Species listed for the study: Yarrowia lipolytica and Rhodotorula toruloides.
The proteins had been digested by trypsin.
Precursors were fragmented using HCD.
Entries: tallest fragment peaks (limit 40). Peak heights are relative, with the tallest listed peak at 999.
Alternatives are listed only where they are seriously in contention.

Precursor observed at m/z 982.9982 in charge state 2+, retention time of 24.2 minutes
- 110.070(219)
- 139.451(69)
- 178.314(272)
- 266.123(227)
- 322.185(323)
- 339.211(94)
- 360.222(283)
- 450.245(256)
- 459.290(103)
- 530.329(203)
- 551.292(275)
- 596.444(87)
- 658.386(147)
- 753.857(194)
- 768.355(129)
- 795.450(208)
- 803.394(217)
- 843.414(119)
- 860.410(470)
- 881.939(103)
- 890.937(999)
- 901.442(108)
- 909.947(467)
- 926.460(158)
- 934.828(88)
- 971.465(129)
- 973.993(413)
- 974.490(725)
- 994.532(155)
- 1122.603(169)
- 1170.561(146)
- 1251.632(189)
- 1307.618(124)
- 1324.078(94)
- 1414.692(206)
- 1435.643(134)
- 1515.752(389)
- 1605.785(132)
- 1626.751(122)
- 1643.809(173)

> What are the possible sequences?
LAHQTYEQAQHQAVNVK
Match confidence: 0.99
Other contenders: none

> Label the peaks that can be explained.
y15²⁺	890.94
precursor-NH3²⁺	974.49
b15²⁺	860.41
b16²⁺	909.95
precursor-H2O²⁺	973.99
y13	1515.75
b3	322.19
y3	360.22
b5	551.29
b4	450.25
int. HQ	266.12
immonium H	110.07
b14²⁺	803.39
y7	795.45
y12	1414.69
y5	530.33
b13²⁺	753.86
y11	1251.63
y14	1643.81
y10	1122.60
y16²⁺	926.46
y9	994.53
y6	658.39
b10	1170.56
b14	1605.79
b8	971.47
b11	1307.62
b7	843.41
b16-NH3²⁺	901.44
y15-H2O²⁺	881.94
y4	459.29

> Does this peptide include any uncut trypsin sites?
No, none.

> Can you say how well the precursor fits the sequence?
theoretical_mz=983.0005; error=-2.3 ppm.